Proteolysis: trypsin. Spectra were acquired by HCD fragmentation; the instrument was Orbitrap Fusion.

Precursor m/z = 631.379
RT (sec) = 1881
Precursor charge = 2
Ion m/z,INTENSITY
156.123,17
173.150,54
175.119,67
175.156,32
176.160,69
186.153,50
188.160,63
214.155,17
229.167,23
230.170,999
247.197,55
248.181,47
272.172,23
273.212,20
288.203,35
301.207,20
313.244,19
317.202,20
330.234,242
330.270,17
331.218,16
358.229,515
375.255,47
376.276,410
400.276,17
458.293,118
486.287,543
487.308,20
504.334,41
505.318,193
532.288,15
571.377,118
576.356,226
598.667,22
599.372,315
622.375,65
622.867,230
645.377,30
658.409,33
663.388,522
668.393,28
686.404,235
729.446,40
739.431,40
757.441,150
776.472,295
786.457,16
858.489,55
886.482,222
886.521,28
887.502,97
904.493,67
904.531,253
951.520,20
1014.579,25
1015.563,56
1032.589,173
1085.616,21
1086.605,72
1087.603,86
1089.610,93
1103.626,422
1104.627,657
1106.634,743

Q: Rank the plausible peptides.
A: [TMT6plex]-QQLSAEK[TMT6plex]
Confidence: very high, 99%

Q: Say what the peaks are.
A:
376.276,y1+
505.318,y2+
576.356,y3+
663.388,y4+
776.472,y5+
904.531,y6+
358.229,b1+
486.287,b2+
599.372,b3+
686.404,b4+
757.441,b5+
886.482,b6+
487.308,y2-H2O+
645.377,y4-H2O+
886.521,y6-H2O+
887.502,y6-NH3+
668.393,b4-H2O+
739.431,b5-H2O+
330.234,a1+
458.293,a2+
571.377,a3+
658.409,a4+
729.446,a5+
858.489,a6+
622.375,precursor-H2O++
622.867,precursor-NH3++
230.170,whole tag